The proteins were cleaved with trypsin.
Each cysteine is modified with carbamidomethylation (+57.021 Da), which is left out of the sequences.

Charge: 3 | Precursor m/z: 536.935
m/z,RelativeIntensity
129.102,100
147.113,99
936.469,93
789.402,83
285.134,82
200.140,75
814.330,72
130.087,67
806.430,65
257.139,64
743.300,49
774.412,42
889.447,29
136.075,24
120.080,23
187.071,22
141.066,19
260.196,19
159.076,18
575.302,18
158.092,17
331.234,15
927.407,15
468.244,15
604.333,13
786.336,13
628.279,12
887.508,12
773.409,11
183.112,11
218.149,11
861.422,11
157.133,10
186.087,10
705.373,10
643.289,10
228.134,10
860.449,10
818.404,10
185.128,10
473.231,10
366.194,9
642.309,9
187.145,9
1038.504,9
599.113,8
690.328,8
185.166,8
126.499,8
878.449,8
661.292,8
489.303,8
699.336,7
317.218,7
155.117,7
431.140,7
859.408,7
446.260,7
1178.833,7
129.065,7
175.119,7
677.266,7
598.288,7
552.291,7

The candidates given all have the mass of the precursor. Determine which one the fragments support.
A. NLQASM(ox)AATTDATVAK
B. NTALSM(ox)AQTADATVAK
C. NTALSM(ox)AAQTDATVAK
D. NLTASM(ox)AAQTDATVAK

Answer: A, NLQASM(ox)AATTDATVAK. Matched ions (b and y): 9 for A, 5 for B, 6 for C and 7 for D.

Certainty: firm
Assigned peaks: y1-18 at 129.10; y1-17 at 130.09; y1 at 147.11; a2 at 200.14; y2 at 218.15; b2 at 228.13; y3 at 317.22; y5 at 489.30; y6 at 604.33; b6-18 at 643.29; b6 at 661.29; y7 at 705.37; b8-17 at 786.34; y8-17 at 789.40; y8 at 806.43; y9-17 at 860.45